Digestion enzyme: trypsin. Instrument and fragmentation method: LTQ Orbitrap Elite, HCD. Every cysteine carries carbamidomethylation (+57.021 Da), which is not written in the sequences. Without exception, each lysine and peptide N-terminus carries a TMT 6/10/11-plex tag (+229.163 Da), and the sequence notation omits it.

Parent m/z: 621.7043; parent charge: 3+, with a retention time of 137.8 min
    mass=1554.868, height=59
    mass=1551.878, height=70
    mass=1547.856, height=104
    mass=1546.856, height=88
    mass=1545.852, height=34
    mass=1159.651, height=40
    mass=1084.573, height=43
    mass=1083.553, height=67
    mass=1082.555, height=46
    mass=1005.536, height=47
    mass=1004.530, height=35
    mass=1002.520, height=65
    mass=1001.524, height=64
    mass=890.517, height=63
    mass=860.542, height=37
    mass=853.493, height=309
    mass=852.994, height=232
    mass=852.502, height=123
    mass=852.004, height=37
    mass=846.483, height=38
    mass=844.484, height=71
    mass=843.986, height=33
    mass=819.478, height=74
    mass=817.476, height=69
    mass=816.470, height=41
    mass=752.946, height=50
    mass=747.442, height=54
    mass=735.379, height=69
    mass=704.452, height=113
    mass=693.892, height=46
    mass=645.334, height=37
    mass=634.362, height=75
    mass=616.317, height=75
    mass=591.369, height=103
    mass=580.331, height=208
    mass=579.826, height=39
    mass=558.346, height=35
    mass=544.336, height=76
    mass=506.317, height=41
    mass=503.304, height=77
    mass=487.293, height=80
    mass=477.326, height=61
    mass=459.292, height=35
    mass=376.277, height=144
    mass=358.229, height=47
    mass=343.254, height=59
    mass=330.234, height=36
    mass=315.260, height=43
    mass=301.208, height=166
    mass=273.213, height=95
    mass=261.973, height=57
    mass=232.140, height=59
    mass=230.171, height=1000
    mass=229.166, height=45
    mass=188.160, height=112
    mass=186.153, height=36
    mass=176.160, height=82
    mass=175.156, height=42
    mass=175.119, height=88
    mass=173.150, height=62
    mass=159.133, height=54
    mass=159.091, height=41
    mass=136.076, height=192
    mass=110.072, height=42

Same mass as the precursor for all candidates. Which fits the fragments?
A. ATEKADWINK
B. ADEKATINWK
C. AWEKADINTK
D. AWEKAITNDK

Final answer: C, AWEKADINTK. Matching the b and y ions to the spectrum gives 2 for A, 4 for B, 11 for C and 5 for D.

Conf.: 99%
Assignments: y1 376.277; y2 477.326; y3 591.369; y4 704.452; y5 819.478; y6 890.517; b1 301.208; b2 487.293; b6 1159.651; b6++ 580.331; b8++ 693.892; a1 273.213; a2 459.292; internal EKA 558.346; Imm-W 159.091; tag ion 230.171